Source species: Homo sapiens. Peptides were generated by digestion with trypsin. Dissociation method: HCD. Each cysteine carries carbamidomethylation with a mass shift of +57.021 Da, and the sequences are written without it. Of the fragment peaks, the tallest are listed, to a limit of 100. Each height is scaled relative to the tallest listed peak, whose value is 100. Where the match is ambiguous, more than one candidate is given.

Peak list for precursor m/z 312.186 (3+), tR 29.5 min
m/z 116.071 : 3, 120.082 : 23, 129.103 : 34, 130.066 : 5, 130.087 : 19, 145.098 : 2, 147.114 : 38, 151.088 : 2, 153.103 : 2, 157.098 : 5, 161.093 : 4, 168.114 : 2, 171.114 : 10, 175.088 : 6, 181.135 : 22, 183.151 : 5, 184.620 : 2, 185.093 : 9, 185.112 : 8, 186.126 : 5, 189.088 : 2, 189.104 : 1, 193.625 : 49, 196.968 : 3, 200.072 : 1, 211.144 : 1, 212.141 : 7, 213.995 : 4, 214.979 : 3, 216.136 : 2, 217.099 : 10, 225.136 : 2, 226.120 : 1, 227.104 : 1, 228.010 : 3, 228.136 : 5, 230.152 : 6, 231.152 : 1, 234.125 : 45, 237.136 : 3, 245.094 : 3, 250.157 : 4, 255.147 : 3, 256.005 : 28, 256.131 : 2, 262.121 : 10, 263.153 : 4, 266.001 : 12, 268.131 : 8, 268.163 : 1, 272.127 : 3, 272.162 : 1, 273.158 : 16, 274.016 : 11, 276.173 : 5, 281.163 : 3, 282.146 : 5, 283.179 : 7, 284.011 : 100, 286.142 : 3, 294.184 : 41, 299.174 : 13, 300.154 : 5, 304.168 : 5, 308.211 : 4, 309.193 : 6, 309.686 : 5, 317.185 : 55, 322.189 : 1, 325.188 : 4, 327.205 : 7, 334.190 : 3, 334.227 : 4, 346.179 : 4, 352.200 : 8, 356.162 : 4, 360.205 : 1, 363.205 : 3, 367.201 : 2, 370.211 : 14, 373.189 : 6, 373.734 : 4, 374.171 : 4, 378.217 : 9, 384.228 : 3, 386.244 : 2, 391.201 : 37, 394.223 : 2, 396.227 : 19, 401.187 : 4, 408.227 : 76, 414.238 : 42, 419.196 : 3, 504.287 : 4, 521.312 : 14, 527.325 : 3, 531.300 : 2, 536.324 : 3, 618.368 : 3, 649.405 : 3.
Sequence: KTSPLNFK (99%)
Modifications: none; Formula: C43H71N11O12; Theoretical neutral mass: 933.5284 Da; Matched intensity: 54%; Protein: Tyrosine-protein kinase BTK (BTK, Q06187); Species: Homo sapiens; Neutral mass: 933.536 Da; Order taken from the database: K1-T2
Peak identities: 120.082 imm F; 129.103 y(1)-H2O; 130.087 y(1)-NH3; 147.114 y(1); 157.098 internal SP-CO; 161.093 internal TS-CO; 183.151 internal PL-CO; 185.093 internal SP; 189.088 internal TS; 211.144 internal PL; 212.141 b(2)-H2O; 228.136 internal LN; 230.152 b(2); 234.125 internal NF-CO; 262.121 internal NF; 268.131 internal TSP-H2O; 276.173 y(2)-H2O; 286.142 internal TSP; 294.184 y(2); 299.174 b(3)-H2O; 300.154 b(3)-NH3; 309.686 y(5)++; 317.185 b(3); 325.188 internal PLN; 386.244 a(4); 391.201 y(3)-NH3; 396.227 b(4)-H2O; 408.227 y(3); 414.238 b(4); 504.287 y(4)-NH3; 521.312 y(4); 527.325 b(5); 618.368 y(5)